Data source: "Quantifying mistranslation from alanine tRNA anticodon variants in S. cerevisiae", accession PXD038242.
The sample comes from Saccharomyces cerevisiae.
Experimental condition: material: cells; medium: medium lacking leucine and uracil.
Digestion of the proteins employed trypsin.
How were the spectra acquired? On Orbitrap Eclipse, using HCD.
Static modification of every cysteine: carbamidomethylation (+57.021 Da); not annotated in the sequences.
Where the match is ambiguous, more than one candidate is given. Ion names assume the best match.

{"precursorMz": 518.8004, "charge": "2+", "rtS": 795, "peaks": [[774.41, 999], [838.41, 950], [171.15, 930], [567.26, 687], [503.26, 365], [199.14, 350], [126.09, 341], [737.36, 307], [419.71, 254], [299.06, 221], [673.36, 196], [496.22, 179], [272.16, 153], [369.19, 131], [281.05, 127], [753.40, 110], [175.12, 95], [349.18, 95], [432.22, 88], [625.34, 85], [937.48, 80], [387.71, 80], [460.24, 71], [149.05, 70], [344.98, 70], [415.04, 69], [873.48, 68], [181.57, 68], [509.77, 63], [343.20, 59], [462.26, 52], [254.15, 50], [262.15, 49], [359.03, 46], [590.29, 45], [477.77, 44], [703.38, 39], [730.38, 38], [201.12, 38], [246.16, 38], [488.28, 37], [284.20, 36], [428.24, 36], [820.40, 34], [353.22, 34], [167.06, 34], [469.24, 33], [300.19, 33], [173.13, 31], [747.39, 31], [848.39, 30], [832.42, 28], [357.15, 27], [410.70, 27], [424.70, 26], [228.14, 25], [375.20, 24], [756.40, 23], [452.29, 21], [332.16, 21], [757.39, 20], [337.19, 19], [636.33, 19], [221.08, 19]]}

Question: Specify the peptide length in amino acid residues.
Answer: 8 residues.

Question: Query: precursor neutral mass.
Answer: First m/z − 1.00728, then × 2: 1035.586 Da.

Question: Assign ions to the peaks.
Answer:
m/z 175.12: y1 +R
m/z 246.16: y2 +A
m/z 375.20: y3 +E
m/z 488.28: y4 +I
m/z 625.34: y5 +H
m/z 753.40: y6 +Q
m/z 462.26: y7(2+) +K(+42.01)
m/z 284.20: b2 +LK(+42.01)
m/z 774.41: b6-NH3
m/z 387.71: b6-NH3(2+)
m/z 126.09: imm. K(ac)-NH3

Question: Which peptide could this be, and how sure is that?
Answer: LK(+42.01)QHIEAR
Certainty: 99%
Also possible: none

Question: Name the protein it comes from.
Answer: U3 small nucleolar RNA-associated protein 7 (UTP7, P40055), residues 187 to 194.

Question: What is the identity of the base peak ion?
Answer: Peak at m/z 774.41, assigned b6-NH3: the first 6 residues (LKQHIE), charge 1+ after loss of ammonia.

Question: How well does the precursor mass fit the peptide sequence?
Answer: Calculation gives m/z 518.7985, hence an error of +3.6 ppm.